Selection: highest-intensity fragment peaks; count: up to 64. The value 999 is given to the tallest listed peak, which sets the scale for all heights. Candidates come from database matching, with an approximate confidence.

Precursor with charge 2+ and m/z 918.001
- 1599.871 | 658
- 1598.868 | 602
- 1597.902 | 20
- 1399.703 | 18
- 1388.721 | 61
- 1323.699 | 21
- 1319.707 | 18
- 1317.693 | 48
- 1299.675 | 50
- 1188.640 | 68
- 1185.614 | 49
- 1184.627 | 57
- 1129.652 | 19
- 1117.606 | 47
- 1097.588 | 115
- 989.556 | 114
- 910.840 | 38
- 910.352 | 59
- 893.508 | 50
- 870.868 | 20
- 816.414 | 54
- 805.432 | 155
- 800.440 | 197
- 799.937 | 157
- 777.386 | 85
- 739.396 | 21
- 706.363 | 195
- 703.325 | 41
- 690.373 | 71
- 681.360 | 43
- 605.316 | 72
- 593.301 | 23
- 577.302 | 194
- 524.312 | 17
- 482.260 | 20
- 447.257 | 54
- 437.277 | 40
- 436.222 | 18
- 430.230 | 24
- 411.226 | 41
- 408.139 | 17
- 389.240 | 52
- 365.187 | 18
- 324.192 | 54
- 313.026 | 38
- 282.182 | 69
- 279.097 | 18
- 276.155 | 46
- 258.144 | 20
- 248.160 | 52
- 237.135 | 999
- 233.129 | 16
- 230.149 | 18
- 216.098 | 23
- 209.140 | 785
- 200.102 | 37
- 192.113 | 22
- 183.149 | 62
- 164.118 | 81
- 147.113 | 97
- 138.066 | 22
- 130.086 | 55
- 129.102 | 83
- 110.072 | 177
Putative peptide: HVPLAQ[+0.9840]AQALVTSELEK
Chance of being right: 99%
Other possibilities: none found
Modifications: deamidation on Q6; Backbone bonds with an ion: 11 of 16; Source protein: Protein FAM136A (FAM136A, Q96C01); Precursor neutral mass: 1833.987 Da
Assigned peaks:
imm(H) 110.072
y1-H2O 129.102
y1-NH3 130.086
y1 147.113
AQ internal 200.102
a2 209.140
b2 237.135
y2-H2O 258.144
y2 276.155
PLA internal 282.182
y3 389.240
PLAQ[+0.9840] internal 411.226
PLAQ[+0.9840]A internal 482.260
y5 605.316
y6 706.363
y15++ 799.937
y15++ 13C 800.440
y7 805.432
y9 989.556
y10 1117.606
b11 1129.652
y11 1188.640
y12-H2O 1299.675
y13 1388.721
y15 1598.868
y15 13C 1599.871

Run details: The sample material stems from Homo sapiens. Frag. method: HCD.